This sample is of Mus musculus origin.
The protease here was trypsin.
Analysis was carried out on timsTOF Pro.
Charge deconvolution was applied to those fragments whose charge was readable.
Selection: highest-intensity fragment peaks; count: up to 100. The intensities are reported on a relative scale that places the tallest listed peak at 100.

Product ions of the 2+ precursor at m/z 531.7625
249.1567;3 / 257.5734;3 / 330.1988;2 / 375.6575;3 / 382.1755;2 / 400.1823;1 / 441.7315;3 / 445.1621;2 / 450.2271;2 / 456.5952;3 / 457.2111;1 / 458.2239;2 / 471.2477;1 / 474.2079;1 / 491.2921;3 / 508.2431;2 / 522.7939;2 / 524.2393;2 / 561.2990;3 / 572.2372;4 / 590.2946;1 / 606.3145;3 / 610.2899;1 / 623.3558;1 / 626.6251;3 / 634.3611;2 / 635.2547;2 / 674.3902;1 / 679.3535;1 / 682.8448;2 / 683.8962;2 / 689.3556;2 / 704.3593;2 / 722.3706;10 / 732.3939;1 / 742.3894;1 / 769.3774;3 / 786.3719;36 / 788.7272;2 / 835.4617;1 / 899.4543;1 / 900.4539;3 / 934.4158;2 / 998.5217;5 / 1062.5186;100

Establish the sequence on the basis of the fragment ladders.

Taking the precursor at m/z 531.7625 with its charge of 2+, we get a neutral mass of 1061.510 Da.

y-ion ladder, read starting at the C-terminus, from H2O plus a proton (19.018):
y(n) 457.2111: +438.1933 = a gap, not read here
y(n) 572.2372: +115.0261 = D
y(n) 786.3719: +214.1347 = possibly L/I + T (order not shown)
y(n) 899.4543: +113.0824 = L/I
Last y -> MH+ (whole peptide): 163.06 = Y

The b series is read from the N-terminus and starts from a proton (1.007):
b(n) 491.2921: +490.2848 = a gap, not read here
b(n) 606.3145: +115.0224 = D
b(n) 769.3774: +163.0629 = Y
Subtract the last b ion from the whole peptide (MH+, less water): 275.13 = possibly F + Q, or K + M(+15.99) (order not shown)

What the steps support is YL<214.1347>DY<275.13>; they leave the rest open. Read L as L or I.

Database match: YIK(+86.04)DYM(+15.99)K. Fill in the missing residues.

214.1347 = K(+86.04) (calculated 214.132)
275.13 = M(+15.99)K (calculated 275.130)
Total: 1061.510 Da calculated, 1061.510 Da from the precursor.

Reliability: 0.90
Ion assignments:
y_3: 457.2111
y_4: 572.2372
y_5: 786.3719
y_6: 899.4543
y_6(2+): 450.2271
b_3: 491.2921
b_4: 606.3145
b_5: 769.3774
y_4-CH4SO: 508.2431
y_5-CH4SO: 722.3706
y_6-CH4SO: 835.4617
a_2: 249.1567
prec: 1062.5186